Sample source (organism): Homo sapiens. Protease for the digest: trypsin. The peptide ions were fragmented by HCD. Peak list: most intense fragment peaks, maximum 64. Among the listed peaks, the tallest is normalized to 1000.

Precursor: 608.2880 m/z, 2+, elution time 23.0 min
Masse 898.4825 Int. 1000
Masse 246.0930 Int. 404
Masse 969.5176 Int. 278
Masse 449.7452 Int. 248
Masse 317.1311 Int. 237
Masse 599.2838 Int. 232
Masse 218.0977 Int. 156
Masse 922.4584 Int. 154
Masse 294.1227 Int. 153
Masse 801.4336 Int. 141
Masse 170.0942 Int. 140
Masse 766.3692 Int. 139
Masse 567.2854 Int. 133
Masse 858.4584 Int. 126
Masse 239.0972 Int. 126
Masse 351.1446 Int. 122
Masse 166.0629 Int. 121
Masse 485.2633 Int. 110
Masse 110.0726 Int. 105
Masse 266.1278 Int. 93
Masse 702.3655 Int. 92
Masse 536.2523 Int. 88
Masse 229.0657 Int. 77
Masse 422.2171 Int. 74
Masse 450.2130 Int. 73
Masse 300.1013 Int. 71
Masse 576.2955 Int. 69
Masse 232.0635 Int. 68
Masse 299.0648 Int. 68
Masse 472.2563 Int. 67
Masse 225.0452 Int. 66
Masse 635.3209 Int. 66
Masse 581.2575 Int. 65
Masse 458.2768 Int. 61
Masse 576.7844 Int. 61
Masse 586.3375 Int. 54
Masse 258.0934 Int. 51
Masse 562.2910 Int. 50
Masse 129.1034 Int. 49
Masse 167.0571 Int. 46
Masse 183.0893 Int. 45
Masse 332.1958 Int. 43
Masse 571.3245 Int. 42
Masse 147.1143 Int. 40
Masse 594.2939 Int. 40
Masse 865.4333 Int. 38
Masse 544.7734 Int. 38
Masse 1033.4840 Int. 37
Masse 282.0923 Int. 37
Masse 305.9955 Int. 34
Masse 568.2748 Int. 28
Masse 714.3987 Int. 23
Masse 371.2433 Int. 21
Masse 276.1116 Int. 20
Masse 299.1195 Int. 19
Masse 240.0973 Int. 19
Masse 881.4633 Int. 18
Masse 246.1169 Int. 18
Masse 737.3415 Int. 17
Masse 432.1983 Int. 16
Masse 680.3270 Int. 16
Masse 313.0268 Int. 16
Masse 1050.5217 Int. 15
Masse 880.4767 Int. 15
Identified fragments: a2 = 218.0977; b2-NH3 = 229.0657; b2 = 246.0930; b3-H2O = 299.1195; b3-NH3 = 300.1013; b3 = 317.1311; y3 = 371.2433; y8²⁺ = 449.7452; y4 = 458.2768; y9²⁺ = 485.2633; y5 = 586.3375; y6 = 714.3987; y7 = 801.4336; y8-H2O = 880.4767; y8-NH3 = 881.4633; y8 = 898.4825; y9 = 969.5176
Call: NMAPSQQSPVR selected as M+1
Estimated confidence: 90%
Share of listed intensity explained: 47%
Bond coverage: 7 of 10
Protein: Abl interactor 2 (ABI2, Q9NYB9)
Precursor neutral mass: 1214.561 Da (M+1 peak)
Order not shown by the fragments: N1-M2, P9-R11